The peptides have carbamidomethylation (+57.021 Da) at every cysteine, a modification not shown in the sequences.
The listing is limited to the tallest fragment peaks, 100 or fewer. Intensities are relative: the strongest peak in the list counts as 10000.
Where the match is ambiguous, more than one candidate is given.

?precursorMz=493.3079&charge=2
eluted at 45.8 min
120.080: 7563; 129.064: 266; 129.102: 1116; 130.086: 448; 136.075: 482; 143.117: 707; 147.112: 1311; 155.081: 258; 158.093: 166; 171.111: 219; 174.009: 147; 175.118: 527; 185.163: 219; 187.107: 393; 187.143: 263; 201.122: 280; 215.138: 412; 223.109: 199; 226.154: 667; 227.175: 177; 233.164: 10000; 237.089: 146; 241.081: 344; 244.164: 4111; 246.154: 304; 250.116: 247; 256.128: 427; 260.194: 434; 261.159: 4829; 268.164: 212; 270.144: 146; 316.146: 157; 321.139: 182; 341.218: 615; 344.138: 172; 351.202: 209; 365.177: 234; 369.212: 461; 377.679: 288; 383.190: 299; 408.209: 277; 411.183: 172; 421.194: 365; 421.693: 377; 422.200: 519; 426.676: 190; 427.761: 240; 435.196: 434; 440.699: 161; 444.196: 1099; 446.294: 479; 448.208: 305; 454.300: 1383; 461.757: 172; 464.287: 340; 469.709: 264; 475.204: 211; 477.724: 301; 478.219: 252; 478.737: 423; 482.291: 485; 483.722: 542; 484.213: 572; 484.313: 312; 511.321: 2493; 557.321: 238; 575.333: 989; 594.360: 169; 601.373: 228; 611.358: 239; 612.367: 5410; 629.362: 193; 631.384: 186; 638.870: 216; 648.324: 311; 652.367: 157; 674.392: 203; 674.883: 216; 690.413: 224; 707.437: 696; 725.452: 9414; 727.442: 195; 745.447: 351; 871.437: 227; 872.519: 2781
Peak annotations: y1 +K at 147.112, y2 +P at 244.164, y4 +PL at 454.300, y5 +G at 511.321, y6 +T at 612.367, y7 +L at 725.452, y8 +F at 872.519, b2 +LF at 261.159, b6 at 629.362, y1-H2O at 129.102, y1-NH3 at 130.086, y2-H2O at 226.154, y6-H2O at 594.360, y7-H2O at 707.437, y8-H2O^2 at 427.761, b6-H2O at 611.358, a2 at 233.164, int. GP at 155.081, int. LT-CO at 187.143, int. LT at 215.138, int. TGP at 256.128, int. GPL at 268.164, int. LTGP at 369.212, imm. F at 120.080
Putative IDs:
1) LFLTGPLPK - high
Precursor mass error: +0.4 ppm
Bonds covered: 8 of 8
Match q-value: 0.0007
Neutral mass: 984.601 Da
Stretches of unproven order: none

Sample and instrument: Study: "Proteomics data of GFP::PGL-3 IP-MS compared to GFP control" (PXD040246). Taxonomy: Caenorhabditis elegans. Experimental condition: material: embryos; treatment: heat stress (26 °C); extract: GFP-Trap immunoprecipitation. Proteins were subjected to digestion with trypsin. Fragment spectra were generated by HCD and measured on Orbitrap Exploris 480.